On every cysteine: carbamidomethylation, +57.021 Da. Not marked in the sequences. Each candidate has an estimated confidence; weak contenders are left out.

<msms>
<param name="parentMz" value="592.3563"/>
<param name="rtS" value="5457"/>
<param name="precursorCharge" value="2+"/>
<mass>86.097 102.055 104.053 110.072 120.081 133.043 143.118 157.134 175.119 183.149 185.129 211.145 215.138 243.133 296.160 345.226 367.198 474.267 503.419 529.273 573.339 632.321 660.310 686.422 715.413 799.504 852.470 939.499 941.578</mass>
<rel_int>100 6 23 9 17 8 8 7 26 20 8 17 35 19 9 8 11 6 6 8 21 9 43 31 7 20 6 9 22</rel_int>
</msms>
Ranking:
1) ELAALLVEGLR | 99%
PTMs: none | Precursor error: +0.7 ppm | Intensity explained: 63% | Residues the ladder does not order: E1-L2, G9-L10
Matched peaks: 175.119 y1 | 345.226 y3 | 474.267 y4 | 573.339 y5 | 686.422 y6 | 799.504 y7 | 941.578 y9 | 243.133 b2 | 296.160 b3-H2O | 367.198 b4-H2O | 102.055 a1 | 215.138 a2 | 157.134 int. LA-CO | 185.129 int. LA | 86.097 immonium L/I

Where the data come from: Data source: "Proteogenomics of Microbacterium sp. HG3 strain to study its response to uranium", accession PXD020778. Sample source (organism): Microbacterium sp. Sample conditions: strain: HG3. Digestion enzyme: trypsin. MS used: Q Exactive HF.